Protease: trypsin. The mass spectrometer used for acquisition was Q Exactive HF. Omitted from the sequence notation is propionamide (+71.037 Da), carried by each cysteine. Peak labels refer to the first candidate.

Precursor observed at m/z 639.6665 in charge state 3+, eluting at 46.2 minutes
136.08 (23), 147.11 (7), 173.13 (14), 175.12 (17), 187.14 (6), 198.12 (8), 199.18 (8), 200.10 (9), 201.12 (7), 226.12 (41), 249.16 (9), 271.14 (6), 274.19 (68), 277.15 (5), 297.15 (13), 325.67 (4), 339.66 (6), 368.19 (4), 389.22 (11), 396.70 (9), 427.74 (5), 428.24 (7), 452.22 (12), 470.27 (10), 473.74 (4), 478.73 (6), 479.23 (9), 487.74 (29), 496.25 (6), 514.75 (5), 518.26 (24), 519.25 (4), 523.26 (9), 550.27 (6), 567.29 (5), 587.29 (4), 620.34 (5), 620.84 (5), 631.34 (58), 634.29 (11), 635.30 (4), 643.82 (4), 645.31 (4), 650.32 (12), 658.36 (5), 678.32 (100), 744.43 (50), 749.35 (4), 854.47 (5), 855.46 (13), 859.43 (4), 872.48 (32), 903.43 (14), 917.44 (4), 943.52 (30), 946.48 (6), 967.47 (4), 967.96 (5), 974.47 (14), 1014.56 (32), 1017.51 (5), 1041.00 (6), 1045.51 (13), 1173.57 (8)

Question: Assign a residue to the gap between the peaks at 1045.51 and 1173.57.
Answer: The spacing comes out at 128.06. That corresponds to glutamine (Q), residue mass 128.06.

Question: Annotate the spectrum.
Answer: y1 = 175.12 | y2 = 274.19 | y3 = 389.22 | y4 = 518.26 | y5 = 631.34 | y6 = 744.43 | y7 = 872.48 | y8 = 943.52 | y9 = 1014.56 | y11^2+ = 620.34 | b4 = 550.27 | b5 = 678.32 | b5^2+ = 339.66 | b7 = 903.43 | b7^2+ = 452.22 | b8 = 974.47 | b8^2+ = 487.74 | b9 = 1045.51 | b9^2+ = 523.26 | b10 = 1173.57 | b10^2+ = 587.29 | b11^2+ = 643.82 | y7-18 = 854.47 | y7-17 = 855.46 | y7-18^2+ = 427.74 | y7-17^2+ = 428.24 | b8-18^2+ = 478.73 | b8-17^2+ = 479.23 | b9-17^2+ = 514.75 | a5 = 650.32 | a8 = 946.48 | a9 = 1017.51 | int. QP-28 = 198.12 | int. QA = 200.10 | int. QP = 226.12 | int. QAA = 271.14 | int. PQA = 297.15 | int. PQAA = 368.19 | int. PQAAQ = 496.25 | Imm-Y = 136.08 | y11^2+ isotope = 620.84

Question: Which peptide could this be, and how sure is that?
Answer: YRETQPQAAQLLEDVR (99%)

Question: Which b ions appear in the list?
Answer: b4, b5, b7, b8, b9, b10 and b11.

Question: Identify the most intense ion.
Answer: Ion b5 is the peak at m/z 678.32: the first 5 residues (YRETQ), charge 1+.

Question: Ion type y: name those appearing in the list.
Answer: y1, y2, y3, y4, y5, y6, y7, y8, y9 and y11.